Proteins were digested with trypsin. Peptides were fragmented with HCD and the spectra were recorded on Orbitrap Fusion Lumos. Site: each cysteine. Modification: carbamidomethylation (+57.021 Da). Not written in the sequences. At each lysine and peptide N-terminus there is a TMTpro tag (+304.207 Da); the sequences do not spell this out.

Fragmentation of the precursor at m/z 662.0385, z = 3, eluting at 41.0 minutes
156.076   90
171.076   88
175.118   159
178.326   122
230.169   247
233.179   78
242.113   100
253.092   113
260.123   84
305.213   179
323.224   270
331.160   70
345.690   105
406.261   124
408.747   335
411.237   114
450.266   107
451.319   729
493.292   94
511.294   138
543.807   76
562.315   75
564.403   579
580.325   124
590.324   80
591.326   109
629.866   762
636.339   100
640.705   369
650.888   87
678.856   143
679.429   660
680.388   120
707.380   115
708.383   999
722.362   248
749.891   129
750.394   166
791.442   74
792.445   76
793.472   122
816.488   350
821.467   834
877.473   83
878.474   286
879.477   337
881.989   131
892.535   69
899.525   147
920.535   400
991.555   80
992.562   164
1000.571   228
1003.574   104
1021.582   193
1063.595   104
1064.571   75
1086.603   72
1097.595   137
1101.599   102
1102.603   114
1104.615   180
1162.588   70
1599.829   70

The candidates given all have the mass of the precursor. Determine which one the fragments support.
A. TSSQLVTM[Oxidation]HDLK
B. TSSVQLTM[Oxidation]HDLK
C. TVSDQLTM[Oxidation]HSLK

A, which is TSSQLVTM[Oxidation]HDLK.

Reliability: 0.99
Peak identities: 253.092: internal HD | 305.213: intact tag | 406.261: b1 | 408.747: y4²⁺ | 451.319: y1 | 493.292: b2 | 562.315: b3-H2O | 564.403: y2 | 580.325: b3 | 640.705: p-CH4SO³⁺ | 679.429: y3 | 680.388: a4 | 708.383: b4 | 793.472: a5 | 816.488: y4 | 821.467: b5 | 892.535: a6 | 899.525: y5-CH4SO | 920.535: b6 | 1000.571: y6-CH4SO | 1003.574: b7-H2O | 1021.582: b7 | 1064.571: y6 | 1104.615: b8-CH4SO